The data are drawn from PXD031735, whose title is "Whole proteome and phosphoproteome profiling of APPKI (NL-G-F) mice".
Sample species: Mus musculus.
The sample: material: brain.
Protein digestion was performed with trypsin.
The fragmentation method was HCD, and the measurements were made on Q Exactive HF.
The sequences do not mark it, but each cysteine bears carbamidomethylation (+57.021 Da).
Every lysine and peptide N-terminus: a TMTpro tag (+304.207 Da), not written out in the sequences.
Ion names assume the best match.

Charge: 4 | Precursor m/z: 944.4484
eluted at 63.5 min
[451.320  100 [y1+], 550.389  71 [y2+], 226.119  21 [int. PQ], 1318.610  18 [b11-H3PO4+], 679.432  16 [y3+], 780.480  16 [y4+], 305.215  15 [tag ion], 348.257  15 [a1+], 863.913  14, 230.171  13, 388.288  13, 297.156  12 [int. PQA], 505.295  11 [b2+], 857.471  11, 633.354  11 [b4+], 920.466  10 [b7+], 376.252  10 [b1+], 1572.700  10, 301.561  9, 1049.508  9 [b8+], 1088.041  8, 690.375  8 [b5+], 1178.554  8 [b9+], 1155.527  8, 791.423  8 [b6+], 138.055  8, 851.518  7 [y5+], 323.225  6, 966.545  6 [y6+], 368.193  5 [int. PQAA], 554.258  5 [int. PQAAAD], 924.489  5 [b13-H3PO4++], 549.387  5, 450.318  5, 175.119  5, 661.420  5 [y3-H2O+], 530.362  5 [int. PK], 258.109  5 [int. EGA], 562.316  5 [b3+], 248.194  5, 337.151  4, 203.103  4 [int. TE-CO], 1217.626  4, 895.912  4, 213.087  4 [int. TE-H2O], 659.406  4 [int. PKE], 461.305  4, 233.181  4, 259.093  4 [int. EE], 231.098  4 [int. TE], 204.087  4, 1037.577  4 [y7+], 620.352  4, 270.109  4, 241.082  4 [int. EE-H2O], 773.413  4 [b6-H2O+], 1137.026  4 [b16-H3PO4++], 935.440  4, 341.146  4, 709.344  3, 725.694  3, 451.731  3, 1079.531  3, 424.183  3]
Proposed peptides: {"AEGAGTEEEGT(ph)PKES(ph)EPQAAADATEVK": 0.99}
Modifications: phosphorylation on T11 and phosphorylation on S15 | Chemical formula: C134[13C]21H253N33[15N]6O64P2 | Monoisotopic mass: 3773.7743 Da | Precursor mass error: -2.6 ppm | Bonds covered: 16 of 26 | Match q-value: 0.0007 | Source protein: Brain acid soluble protein 1 (Basp1, Q91XV3) | Location: 26-52 | Precursor neutral mass: 3773.764 Da | Order not fixed by the main ion series: G10-A20